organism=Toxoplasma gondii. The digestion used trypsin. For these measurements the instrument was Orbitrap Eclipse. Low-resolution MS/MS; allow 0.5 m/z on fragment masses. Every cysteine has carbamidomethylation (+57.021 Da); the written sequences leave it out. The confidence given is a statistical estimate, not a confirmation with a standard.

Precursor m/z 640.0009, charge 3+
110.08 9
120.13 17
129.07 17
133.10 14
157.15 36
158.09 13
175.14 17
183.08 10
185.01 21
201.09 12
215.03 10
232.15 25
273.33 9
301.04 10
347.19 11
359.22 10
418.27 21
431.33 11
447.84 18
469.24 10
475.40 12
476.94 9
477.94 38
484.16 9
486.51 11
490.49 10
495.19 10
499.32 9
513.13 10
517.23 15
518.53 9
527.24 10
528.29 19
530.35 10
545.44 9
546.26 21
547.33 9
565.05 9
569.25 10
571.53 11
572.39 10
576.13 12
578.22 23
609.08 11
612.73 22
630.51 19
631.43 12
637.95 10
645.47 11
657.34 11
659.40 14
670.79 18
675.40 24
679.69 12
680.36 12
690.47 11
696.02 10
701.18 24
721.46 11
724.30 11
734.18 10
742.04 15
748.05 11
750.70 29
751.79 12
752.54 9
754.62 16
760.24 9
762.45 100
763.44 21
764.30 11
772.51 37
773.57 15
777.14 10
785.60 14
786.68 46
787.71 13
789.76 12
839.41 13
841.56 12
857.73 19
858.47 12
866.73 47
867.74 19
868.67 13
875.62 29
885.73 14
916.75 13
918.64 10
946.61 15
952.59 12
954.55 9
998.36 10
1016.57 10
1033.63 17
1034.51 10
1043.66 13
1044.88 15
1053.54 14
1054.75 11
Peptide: TKEQTALISALSEQADGR (prob. 99%)
Molecular formula: C79H136N24O31; Mass error: +0.3 ppm; Backbone bonds with an ion: 13 of 17; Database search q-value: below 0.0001; Species: Toxoplasma gondii
Ions assigned: 157.15 -> y1-H2O, 175.14 -> y1, 232.15 -> y2, 347.19 -> y3, 359.22 -> b3, 418.27 -> y4, 477.94 -> b9-H2O 2+, 528.29 -> y5-H2O, 546.26 -> y5, 547.33 -> y5 isotope, 630.51 -> y12 2+, 659.40 -> b6, 675.40 -> y6, 762.45 -> y7, 763.44 -> y7 isotope, 772.51 -> b7, 773.57 -> b7 isotope, 786.68 -> b15 2+, 858.47 -> y8-NH3, 946.61 -> y9, 1033.63 -> y10, 1034.51 -> y10 isotope, 1043.66 -> b10